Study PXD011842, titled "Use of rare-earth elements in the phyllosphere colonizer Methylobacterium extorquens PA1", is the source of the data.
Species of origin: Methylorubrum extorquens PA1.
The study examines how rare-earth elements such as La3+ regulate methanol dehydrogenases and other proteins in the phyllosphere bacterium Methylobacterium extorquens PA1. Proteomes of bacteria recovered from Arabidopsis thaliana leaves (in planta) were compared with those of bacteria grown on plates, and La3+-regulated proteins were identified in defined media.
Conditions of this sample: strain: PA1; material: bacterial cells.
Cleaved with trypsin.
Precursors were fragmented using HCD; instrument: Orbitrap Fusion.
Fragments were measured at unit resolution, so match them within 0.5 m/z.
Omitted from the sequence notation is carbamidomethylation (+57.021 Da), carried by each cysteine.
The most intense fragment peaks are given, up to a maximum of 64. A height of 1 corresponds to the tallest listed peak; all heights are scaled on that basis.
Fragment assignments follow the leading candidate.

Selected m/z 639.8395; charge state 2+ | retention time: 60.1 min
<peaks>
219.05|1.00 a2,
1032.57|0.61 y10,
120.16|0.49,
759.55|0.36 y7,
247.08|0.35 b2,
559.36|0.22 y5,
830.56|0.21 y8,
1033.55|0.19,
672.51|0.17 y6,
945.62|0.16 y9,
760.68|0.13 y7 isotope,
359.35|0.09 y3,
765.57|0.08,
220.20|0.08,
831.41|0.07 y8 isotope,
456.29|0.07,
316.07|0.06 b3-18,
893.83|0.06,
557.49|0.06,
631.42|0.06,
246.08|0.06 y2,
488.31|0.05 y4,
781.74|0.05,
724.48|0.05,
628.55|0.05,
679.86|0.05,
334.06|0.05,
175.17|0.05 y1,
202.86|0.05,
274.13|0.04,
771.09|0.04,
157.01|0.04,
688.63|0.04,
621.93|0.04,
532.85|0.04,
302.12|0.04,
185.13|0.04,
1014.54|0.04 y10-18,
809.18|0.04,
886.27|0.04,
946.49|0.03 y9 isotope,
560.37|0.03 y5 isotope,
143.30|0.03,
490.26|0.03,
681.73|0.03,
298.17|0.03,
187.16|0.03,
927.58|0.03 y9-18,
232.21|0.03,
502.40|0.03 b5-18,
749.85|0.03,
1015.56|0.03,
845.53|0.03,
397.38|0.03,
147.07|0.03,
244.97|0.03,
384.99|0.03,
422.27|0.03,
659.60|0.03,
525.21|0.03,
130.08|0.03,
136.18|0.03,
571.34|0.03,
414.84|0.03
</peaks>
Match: FVSDASLAEIAR 99%
Formula: C56H91N15O19 | Error: +2.3 ppm | Intensity explained: 61% | Bonds covered: 10 of 11 | From protein: tRNA (guanine-N(7)-)-methyltransferase (trmB, A0A2N9ANV7) | Observed mass: 1277.664 Da | Residues whose order the peaks leave open: F1-V2